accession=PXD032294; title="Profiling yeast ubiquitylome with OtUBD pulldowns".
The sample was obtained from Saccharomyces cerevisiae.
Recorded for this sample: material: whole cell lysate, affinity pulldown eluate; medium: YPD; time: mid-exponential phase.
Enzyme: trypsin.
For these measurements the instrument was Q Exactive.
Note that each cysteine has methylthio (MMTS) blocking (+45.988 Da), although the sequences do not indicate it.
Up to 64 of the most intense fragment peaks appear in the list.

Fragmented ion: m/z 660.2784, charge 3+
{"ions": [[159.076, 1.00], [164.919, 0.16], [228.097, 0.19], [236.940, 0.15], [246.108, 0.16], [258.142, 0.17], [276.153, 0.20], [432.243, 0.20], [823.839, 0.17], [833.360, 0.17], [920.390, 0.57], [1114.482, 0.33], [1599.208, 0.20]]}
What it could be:
* TGSSDSSGSVGHSNDGDGVEK (probable)
Modifications: none
Chemical formula: C75H119N25O38
Theoretical neutral mass: 1977.8148 Da
Precursor mass error: -0.7 ppm
Intensity explained: 86%
Bonds covered: 8 of 20
Source protein: Postreplication repair E3 ubiquitin-protein ligase RAD18 (RAD18, P10862)
Identified fragments: b2+ = 159.08; b3-H2O+ = 228.10; b3+ = 246.11; y2-H2O+ = 258.14; y2+ = 276.15; y4+ = 432.24; y17++ = 823.84; y8+ = 833.36; y9+ = 920.39; y11+ = 1114.48